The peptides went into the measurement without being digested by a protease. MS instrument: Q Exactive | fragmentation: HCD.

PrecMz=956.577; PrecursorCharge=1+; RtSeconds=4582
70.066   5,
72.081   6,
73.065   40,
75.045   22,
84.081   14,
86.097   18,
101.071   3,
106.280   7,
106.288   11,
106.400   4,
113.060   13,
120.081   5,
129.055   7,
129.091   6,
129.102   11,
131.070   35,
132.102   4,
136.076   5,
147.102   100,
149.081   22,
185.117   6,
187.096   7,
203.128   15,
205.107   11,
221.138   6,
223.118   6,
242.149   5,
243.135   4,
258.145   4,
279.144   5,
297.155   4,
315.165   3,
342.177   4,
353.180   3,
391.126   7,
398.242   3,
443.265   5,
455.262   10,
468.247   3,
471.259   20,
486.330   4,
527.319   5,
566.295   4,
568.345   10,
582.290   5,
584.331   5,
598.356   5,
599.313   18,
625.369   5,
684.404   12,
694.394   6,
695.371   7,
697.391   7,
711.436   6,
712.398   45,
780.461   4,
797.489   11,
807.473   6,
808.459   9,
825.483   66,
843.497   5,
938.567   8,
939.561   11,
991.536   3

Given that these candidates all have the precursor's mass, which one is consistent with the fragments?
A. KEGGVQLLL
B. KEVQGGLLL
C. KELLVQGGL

A: KEGGVQLLL. b and y ion matches: 8 for A, 5 for B and 4 for C.

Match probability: 0.99
What each peak is: {"y1": 132.102, "y4": 486.330, "b2": 258.145, "b3": 315.165, "b5": 471.259, "b6": 599.313, "b7": 712.398, "b8": 825.483, "b6-NH3": 582.290, "b7-H2O": 694.394, "b7-NH3": 695.371, "b8-H2O": 807.473, "b8-NH3": 808.459, "a5": 443.265, "a7": 684.404, "a8": 797.489, "p-H2O": 938.567, "p-NH3": 939.561, "internal-GGVQ": 342.177, "internal-GVQL": 398.242, "imm. V": 72.081, "imm. K-NH3": 84.081, "imm. L/I": 86.097, "imm. Q": 101.071}